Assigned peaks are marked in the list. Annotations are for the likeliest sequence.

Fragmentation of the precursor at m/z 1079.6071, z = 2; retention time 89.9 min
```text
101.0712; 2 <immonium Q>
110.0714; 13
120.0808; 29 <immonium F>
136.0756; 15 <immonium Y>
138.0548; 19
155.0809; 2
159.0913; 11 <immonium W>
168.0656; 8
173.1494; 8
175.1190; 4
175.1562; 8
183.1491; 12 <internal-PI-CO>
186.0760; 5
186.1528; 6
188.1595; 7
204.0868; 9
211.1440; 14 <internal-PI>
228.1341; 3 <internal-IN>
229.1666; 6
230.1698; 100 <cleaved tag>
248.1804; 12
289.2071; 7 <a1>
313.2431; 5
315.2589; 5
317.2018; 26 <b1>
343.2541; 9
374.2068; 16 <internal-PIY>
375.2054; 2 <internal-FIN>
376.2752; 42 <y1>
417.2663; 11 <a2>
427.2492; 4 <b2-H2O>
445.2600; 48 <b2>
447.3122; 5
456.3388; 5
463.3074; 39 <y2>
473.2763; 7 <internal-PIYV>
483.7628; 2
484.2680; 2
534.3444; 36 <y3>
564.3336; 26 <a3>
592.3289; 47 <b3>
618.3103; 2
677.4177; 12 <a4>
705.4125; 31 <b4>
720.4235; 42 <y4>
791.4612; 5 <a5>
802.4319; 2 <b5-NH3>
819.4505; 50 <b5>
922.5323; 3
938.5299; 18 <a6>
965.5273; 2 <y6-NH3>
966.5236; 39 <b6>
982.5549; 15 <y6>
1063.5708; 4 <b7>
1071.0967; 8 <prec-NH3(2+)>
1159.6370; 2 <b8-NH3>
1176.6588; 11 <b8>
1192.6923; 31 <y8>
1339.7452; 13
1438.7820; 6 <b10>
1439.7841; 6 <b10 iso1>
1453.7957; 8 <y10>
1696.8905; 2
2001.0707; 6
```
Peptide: [TMT6plex]-SQFINFPIYVWASK[TMT6plex] - 99%
PTMs: a TMT 6/10/11-plex tag on the N-terminus and a TMT 6/10/11-plex tag on K14
Calculated monoisotopic mass: 2157.2028 Da
Peptide ends: one end was not made by the enzyme
Stretches of unproven order: Y9-V10

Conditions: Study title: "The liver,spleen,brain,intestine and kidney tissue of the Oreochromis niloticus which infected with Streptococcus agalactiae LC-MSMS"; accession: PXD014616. Material from Oreochromis niloticus niloticus was analysed. Conditions of this sample: fraction: 10. Proteolytic enzyme: trypsin. Instrument and fragmentation method: Q Exactive, HCD.